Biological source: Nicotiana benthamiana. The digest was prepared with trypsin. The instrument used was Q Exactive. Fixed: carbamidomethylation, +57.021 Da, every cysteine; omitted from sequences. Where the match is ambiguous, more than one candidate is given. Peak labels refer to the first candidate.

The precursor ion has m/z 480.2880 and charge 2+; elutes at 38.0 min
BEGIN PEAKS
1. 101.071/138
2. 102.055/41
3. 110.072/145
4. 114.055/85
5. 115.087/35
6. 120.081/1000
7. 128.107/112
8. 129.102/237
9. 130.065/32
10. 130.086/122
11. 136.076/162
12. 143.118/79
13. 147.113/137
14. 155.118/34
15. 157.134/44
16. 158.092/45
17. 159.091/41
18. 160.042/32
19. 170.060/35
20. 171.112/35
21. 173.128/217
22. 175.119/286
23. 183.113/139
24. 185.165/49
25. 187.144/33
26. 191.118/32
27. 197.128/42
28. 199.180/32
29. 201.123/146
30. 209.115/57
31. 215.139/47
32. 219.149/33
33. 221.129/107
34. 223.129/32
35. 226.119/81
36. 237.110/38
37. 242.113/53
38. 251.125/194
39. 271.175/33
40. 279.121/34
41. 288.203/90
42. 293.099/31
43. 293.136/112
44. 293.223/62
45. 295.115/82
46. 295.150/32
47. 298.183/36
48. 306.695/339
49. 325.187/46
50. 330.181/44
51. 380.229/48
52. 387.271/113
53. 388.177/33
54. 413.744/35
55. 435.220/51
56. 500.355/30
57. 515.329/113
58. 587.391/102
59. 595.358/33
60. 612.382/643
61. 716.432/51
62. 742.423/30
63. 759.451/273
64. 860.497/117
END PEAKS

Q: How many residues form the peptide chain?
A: It contains 8 residues.

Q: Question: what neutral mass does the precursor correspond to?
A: Using (m/z − 1.00728) × 2, the mass is 958.561 Da.

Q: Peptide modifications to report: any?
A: No, nothing to report.

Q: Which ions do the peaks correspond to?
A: 175.119 is y1 +R, 288.203 is y2 +L, 387.271 is y3 +V, 515.329 is y4 +Q, 612.382 is y5 +P, 306.695 is y5^2, 759.451 is y6 +F, 380.229 is y6^2, 860.497 is y7 +T, 201.123 is b2 +VT, 158.092 is y1-17, 271.175 is y2-17, 595.358 is y5-17, 298.183 is y5-17^2, 742.423 is y6-17, 183.113 is b2-18, 330.181 is b3-18, 173.128 is a2, 226.119 is int PQ, 325.187 is int PQV, 101.071 is Q immonium, 120.081 is F immonium

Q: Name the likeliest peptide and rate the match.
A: VTFPQVLR
ID confidence: almost certain, 99%

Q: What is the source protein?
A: Sodium/hydrogen exchanger 8-like isoform X1 (LOC104235909, A0A1U7XNG9, Nicotiana sylvestris), residues 663 to 670 (not unique: other genes encoding it, 1).